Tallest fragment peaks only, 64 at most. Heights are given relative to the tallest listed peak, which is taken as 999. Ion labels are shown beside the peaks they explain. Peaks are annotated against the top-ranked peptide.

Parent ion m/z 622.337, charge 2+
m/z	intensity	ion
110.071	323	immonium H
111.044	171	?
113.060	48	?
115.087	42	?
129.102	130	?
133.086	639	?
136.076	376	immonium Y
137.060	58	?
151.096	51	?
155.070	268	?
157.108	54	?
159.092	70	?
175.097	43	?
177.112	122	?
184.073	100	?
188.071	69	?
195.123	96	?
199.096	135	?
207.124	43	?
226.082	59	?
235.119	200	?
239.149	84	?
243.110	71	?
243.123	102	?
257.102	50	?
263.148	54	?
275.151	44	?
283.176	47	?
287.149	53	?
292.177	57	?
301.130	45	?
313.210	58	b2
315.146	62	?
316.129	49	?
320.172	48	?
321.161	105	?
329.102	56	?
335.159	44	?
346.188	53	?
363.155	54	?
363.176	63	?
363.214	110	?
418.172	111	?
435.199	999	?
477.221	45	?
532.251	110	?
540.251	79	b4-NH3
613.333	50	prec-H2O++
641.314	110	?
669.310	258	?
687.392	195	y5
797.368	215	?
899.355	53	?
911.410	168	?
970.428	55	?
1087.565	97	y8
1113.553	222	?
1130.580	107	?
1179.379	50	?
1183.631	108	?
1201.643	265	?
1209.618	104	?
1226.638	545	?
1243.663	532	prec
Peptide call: RREDVRHYL - fairly high
Calculated mass: 1242.6582 Da | Share of listed intensity explained: 19% | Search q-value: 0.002 | Taxon: Homo sapiens | Neutral mass: 1242.659 Da
Probable co-eluting peptide: RYDPHQNQW, 2+, precursor 622.28. Ions: 320.17: b2, 435.20: b3, 532.25: b4, 669.31: b5, 797.37: b6, 911.41: b7

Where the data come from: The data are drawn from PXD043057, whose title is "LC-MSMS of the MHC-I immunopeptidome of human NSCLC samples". The analysed material came from Homo sapiens. The sample: material: lung tumor tissue; clinical group: non-small cell lung carcinoma; extract: MHC class I immunoprecipitation (W6/32), eluted peptides. Digestion: none; peptides measured without protease treatment. The instrument was orbitrap.